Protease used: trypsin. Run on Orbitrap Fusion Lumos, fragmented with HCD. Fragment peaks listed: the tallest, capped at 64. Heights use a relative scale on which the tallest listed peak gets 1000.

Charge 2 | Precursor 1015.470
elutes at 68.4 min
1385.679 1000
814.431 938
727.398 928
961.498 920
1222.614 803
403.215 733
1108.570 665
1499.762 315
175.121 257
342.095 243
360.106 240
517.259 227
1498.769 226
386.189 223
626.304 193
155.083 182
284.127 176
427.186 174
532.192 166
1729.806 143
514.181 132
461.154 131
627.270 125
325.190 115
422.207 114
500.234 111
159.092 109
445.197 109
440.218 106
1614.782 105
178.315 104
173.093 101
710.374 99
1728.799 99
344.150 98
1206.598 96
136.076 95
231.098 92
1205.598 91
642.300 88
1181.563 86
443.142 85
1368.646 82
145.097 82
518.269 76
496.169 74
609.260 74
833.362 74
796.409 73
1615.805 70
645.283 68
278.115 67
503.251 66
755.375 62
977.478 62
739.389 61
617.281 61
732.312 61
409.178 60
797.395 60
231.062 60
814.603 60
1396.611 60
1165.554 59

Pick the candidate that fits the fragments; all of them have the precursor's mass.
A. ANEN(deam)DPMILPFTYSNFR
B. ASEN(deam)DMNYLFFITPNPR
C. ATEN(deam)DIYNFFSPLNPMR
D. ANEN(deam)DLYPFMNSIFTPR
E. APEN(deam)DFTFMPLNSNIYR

Option C, ATEN(deam)DIYNFFSPLNPMR. b and y ions matched to peaks: 1 for A, 1 for B, 13 for C, 1 for D and 1 for E.

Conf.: high, 90%
Peak assignments: 175.121 [y1], 403.215 [y3], 517.259 [y4], 727.398 [y6], 814.431 [y7], 961.498 [y8], 1108.570 [y9], 1222.614 [y10], 1385.679 [y11], 1498.769 [y12], 173.093 [b2], 532.192 [b5], 645.283 [b6], 386.189 [y3-NH3], 500.234 [y4-NH3], 710.374 [y6-NH3], 797.395 [y7-NH3], 1205.598 [y10-NH3], 1368.646 [y11-NH3], 155.083 [b2-H2O], 284.127 [b3-H2O], 514.181 [b5-H2O], 627.270 [b6-H2O], 145.097 [a2], 617.281 [a6], 231.062 [int. N(deam)D], 231.098 [int. TE], 278.115 [int. YN], 325.190 [int. PLN], 342.095 [int. EN(deam)D-H2O], 344.150 [int. N(deam)DI], 360.106 [int. EN(deam)D], 461.154 [int. TEN(deam)D], 136.076 [imm(Y)], 1206.598 [y10-NH3 M+1], 1499.762 [y12 M+1]